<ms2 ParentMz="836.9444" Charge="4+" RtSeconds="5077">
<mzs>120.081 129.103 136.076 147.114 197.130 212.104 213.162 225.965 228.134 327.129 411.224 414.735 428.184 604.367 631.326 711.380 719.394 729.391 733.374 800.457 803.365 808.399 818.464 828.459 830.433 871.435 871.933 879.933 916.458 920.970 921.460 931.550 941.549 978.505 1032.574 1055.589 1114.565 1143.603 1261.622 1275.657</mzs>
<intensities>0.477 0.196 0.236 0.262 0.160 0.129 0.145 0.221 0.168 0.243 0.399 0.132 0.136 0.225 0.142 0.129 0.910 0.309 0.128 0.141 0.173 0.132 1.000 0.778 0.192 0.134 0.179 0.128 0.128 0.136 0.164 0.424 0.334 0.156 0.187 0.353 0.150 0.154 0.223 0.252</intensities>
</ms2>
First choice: THLYTLVLNPDNTFEVLVDQTLVN(+0.98)SGSLLK
Assignment confidence: 0.90
Modifications: deamidation on N24
Matched intensity: 74%
Backbone bonds with an ion: 11 of 29
Measured neutral mass: 3343.748 Da
Order not fixed by the main ion series: T1-L6, P10-E15, V16-V18, D19-T21, S25-L29
Fragment annotation: 120.081 (F immonium) | 129.103 (y1-H2O) | 136.076 (Y immonium) | 147.114 (y1) | 212.104 (NP internal) | 213.162 (LV internal) | 228.134 (LN internal) | 327.129 (NPD internal) | 414.735 (b7++) | 604.367 (y6) | 711.380 (b6-H2O) | 719.394 (y7) | 729.391 (b6) | 733.374 (b13-NH3++) | 800.457 (y8-H2O) | 818.464 (y8) | 828.459 (b7) | 871.435 (b15-NH3++) | 871.933 (b15-NH3++ isotope) | 879.933 (b15++) | 920.970 (b16-NH3++) | 931.550 (y9) | 941.549 (b8) | 1055.589 (b9) | 1275.657 (y12)

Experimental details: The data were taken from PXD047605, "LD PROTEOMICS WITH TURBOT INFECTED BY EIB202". The sample was sourced from Scophthalmus maximus. Sample details: material: liver lipid droplets; time: 48 hours post-injection; treatment: PBS injection (control). The protease here was trypsin. Which instrument and fragmentation? Q Exactive HF and HCD.